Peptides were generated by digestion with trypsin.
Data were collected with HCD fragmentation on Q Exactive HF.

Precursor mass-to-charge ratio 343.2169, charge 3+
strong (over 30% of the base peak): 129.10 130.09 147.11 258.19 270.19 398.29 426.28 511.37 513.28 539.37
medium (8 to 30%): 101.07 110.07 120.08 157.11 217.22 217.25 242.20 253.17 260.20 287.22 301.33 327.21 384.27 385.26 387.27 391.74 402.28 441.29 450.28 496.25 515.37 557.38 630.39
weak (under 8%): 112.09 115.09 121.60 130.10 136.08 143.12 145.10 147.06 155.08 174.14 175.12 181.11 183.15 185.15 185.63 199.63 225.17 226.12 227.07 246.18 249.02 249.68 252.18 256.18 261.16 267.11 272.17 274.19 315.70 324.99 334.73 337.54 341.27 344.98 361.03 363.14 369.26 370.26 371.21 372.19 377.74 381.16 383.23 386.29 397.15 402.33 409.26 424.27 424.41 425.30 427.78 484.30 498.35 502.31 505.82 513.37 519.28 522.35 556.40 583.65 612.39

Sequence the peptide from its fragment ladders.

The 3+ precursor ion, m/z 343.2169, has neutral mass 1026.629 Da.

y ladder (C-terminus first), start = water + proton (19.018):
y1 147.11: +128.09 = K
y2 246.18: +99.07 = V
y3 402.28: +156.10 = R
y4 515.37: +113.09 = L/I
y5 630.39: +115.02 = D
Subtracting the last y ion from MH+: 397.25 = a gap (residues unknown)

b fragments, read from the N-terminus, starting with one proton (1.007):
b2 270.19: +269.18 = a gap that could be L/I + R
b4 513.28: +243.09 = a gap that could be D + Q, or E + N, or G + W

b 270.19 plus y 630.39 differs from the neutral mass plus two protons by 128.06 = Q

Together the steps give [gap 269.18]QDLRVK, with each open stretch written as its mass. Any L could be I.

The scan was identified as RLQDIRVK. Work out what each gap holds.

269.18 Da is RL, whose residues add up to 269.185.
Whole peptide: calculated 1026.630 Da, measured 1026.629.

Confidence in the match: near certain
Ions assigned:
| m/z | ion |
|---|---|
| 258.19 | y(4)²⁺ |
| 147.11 | y(1) |
| 513.28 | b(4) |
| 129.10 | y(1)-H2O |
| 130.09 | y(1)-NH3 |
| 270.19 | b(2) |
| 496.25 | b(4)-NH3 |
| 402.28 | y(3) |
| 391.74 | b(6)²⁺ |
| 253.17 | b(2)-NH3 |
| 385.26 | y(3)-NH3 |
| 515.37 | y(4) |
| 630.39 | y(5) |
| 101.07 | Q immonium |
| 384.27 | y(3)-H2O |
| 242.20 | a(2) |
| 112.09 | R-NH3 immonium |
| 383.23 | b(6)-NH3²⁺ |
| 369.26 | int IRV |
| 498.35 | y(4)-NH3 |
| 337.54 | precursor-NH3³⁺ |
| 246.18 | y(2) |
| 371.21 | y(6)-NH3²⁺ |
| 249.68 | y(4)-NH3²⁺ |
| 612.39 | y(5)-H2O |
| 370.26 | a(3) |
| 199.63 | b(3)²⁺ |
| 256.18 | int RV |
| 315.70 | y(5)²⁺ |
| 252.18 | b(2)-H2O |